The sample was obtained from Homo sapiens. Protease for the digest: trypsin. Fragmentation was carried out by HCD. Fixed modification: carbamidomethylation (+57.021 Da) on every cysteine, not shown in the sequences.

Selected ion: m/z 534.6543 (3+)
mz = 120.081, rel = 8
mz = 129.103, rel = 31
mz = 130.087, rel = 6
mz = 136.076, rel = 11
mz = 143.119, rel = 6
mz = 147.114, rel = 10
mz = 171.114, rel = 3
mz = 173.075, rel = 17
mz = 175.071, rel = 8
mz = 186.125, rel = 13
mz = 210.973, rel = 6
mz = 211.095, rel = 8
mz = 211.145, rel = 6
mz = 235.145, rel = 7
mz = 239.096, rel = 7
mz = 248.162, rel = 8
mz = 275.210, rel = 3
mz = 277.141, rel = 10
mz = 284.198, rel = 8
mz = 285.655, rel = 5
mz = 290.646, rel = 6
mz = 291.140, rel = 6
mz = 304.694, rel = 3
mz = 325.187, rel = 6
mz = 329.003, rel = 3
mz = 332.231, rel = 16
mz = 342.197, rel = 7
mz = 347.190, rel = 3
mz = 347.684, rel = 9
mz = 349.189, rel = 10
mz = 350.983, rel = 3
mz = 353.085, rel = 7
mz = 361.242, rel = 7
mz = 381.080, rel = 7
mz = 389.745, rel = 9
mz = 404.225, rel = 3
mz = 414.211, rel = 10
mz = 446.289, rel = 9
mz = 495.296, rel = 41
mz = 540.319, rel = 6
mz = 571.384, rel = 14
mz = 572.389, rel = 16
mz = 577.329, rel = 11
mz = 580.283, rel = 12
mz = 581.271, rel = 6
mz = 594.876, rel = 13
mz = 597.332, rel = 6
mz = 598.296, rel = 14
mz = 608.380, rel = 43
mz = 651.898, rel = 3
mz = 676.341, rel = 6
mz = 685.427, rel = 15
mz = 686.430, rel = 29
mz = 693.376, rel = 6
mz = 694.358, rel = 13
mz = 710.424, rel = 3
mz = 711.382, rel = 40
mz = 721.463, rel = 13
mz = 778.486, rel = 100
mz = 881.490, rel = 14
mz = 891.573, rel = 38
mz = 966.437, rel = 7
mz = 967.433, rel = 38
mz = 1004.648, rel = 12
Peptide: GNKNPSLLGILYGKK - 99%
Molecular formula: C73H124N20O20
Calculated monoisotopic mass: 1600.9301 Da
Error: +6.9 ppm
Source protein: 1-acyl-sn-glycerol-3-phosphate acyltransferase gamma (AGPAT3, Q9NRZ7)
Residues: 234-248
Measured neutral mass: 1600.941 Da
Order not shown by the fragments: G1-K3, P5-S6
What each peak is: 778.486 is y7, 608.380 is y5, 495.296 is y4, 711.382 is b7, 891.573 is y8, 129.103 is y1-H2O, 332.231 is y3, 598.296 is b6, 881.490 is b9, 694.358 is b7-NH3, 594.876 is y11^2, 186.125 is int(GK), 721.463 is y6, 1004.648 is y9, 580.283 is b6-H2O, 136.076 is imm Y, 147.114 is y1, 349.189 is int(YGK), 414.211 is b4, 446.289 is y8^2, 389.745 is y7^2, 347.684 is b7-NH3^2, 284.198 is int(LLG), 291.140 is b6-NH3^2, 693.376 is b7-H2O, 143.119 is int(LG-CO), 581.271 is b6-NH3, 130.087 is y1-NH3, 290.646 is b6-H2O^2, 651.898 is y12^2, 304.694 is y5^2, 404.225 is b8-NH3^2, 347.190 is b7-H2O^2, 171.114 is int(LG), 275.210 is y2